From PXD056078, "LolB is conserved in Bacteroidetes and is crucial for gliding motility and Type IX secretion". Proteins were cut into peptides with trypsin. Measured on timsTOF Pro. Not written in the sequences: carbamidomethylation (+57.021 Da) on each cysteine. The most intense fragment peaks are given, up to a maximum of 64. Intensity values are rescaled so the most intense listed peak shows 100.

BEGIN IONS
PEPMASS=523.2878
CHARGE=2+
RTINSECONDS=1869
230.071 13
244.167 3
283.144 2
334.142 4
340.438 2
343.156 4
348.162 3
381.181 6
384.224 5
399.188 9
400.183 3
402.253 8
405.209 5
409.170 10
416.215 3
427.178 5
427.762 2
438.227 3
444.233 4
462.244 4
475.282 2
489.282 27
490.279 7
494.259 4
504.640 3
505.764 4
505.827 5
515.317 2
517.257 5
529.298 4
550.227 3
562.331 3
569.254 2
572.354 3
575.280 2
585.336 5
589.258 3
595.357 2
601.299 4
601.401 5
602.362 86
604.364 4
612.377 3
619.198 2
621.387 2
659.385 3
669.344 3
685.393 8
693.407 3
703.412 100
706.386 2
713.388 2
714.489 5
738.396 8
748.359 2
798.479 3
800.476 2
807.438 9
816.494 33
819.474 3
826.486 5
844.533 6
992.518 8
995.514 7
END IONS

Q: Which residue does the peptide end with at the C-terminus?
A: Arginine, R.

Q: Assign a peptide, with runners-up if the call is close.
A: DNLTLSNLR
Chance of being right: 0.99
Runners-up: none found

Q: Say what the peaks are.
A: 343.156 [b3]; 402.253 [y3]; 416.215 [internal-TLSN]; 427.178 [b4-NH3]; 489.282 [y4]; 585.336 [y5-NH3]; 602.362 [y5]; 685.393 [y6-H2O]; 703.412 [y6]; 798.479 [y7-H2O]; 816.494 [y7]

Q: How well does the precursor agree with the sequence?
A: A theoretical m/z of 523.2855 puts the error at +4.5 ppm.

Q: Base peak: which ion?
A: m/z 703.412 is labelled y6, which refers to the last 6 residues (TLSNLR), charge 1+.

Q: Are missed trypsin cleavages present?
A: Zero missed sites.

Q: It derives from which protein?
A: TonB-linked outer membrane protein, SusC/RagA family (SAMN05444388_102201, A0A1M5IPM4), residues 703 to 711.